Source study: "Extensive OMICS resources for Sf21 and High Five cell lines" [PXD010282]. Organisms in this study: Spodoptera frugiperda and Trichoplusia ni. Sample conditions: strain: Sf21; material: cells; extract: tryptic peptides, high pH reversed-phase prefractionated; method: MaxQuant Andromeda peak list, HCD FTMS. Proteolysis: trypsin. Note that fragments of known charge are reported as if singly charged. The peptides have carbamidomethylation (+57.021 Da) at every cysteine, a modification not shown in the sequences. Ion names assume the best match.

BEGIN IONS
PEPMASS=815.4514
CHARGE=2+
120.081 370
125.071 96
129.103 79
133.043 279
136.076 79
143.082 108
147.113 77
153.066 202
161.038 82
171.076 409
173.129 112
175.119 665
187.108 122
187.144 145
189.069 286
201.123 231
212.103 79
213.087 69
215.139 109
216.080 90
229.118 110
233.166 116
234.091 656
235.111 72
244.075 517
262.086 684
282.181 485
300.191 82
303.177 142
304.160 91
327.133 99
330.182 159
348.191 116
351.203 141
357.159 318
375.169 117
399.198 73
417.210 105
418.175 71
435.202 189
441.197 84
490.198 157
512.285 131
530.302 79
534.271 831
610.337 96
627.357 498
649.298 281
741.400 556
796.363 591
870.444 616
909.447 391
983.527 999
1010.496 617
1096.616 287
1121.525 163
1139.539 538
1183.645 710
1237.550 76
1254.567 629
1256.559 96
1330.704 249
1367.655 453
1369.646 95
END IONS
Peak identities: 175.119 -> y1, 303.177 -> y2, 530.302 -> y4, 627.357 -> y5, 741.400 -> y6, 870.444 -> y7, 983.527 -> y8, 1096.616 -> y9, 1183.645 -> y10, 1330.704 -> y11, 187.108 -> b2, 300.191 -> b3, 610.337 -> y5-NH3, 282.181 -> b3-H2O, 330.182 -> SLF-H2O internal, 348.191 -> SLF internal, 120.081 -> F immonium
Top candidate: VSLFSILENPNIQR
Est. probability: 0.99
Modifications: none
Error: -0.2 ppm
Neutral mass: 1628.888 Da